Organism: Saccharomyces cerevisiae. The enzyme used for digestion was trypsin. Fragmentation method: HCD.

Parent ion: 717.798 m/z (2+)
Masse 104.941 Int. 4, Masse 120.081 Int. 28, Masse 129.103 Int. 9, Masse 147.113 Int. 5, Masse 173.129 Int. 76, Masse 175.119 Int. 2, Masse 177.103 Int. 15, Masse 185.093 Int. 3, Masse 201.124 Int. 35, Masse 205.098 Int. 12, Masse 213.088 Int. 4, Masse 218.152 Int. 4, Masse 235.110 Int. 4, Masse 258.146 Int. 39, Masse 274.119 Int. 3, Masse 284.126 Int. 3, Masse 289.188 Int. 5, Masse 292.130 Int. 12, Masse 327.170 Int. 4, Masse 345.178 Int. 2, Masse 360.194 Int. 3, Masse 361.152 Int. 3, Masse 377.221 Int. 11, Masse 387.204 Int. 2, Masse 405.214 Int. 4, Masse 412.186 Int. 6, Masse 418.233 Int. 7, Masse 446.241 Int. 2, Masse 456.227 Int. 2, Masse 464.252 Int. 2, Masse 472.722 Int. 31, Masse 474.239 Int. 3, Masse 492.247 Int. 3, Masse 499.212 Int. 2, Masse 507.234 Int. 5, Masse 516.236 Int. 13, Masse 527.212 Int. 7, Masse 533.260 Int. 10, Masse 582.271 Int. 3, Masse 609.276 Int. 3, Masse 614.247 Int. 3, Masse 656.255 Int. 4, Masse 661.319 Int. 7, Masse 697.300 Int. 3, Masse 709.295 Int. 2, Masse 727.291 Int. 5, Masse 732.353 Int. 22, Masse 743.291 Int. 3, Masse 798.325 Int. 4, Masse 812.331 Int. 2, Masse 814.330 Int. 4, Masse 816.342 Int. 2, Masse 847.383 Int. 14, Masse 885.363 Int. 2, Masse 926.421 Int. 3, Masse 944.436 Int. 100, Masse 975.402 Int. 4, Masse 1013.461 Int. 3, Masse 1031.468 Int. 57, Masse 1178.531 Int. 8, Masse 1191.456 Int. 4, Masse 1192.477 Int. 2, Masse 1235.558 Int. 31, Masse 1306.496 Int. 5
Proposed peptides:
1) KDTDYDDFEMR | very likely
Modifications: none
Formula: C60H87N15O24S
Calculated mass: 1433.5769 Da
Cleavages seen: 8 of 10
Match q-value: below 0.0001
Organism: Saccharomyces cerevisiae
Peak assignments: 120.08: imm F, 175.12: y1, 327.17: b3-H2O, 345.18: b3, 582.27: y4, 697.30: y5, 709.30: precursor-NH3++, 812.33: y6, 975.40: y7, 1191.46: y9, 1306.50: y10